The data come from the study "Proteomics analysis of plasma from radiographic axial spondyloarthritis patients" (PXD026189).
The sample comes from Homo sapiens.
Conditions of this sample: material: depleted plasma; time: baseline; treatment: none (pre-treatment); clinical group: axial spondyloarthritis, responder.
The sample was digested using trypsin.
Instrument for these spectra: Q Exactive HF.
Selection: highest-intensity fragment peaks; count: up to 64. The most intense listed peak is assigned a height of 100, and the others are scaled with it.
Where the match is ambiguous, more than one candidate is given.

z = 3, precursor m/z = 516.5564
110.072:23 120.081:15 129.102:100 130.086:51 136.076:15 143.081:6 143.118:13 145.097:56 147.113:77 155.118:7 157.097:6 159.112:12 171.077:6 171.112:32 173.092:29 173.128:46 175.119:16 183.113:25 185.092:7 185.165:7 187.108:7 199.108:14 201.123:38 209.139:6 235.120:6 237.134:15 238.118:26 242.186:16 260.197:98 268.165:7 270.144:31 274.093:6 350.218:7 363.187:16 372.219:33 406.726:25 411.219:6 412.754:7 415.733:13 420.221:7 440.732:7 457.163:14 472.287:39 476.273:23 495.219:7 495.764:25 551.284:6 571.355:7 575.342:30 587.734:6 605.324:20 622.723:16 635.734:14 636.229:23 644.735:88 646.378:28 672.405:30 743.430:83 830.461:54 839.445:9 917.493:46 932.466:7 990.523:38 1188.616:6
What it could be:
1) C(+57.02)TLKPC(+57.02)DYPDIK, carrying a calcium ion in place of two protons (+37.947 Da) at an undetermined site, probability 35%
Peak annotations: 147.113: y1; 260.197: y2; 457.163: b7²⁺; 644.735: b10²⁺; 129.102: y1-H2O; 130.086: y1-NH3; 242.186: y2-H2O; 635.734: b10-H2O²⁺; 636.229: b10-NH3²⁺; 136.076: imm. Y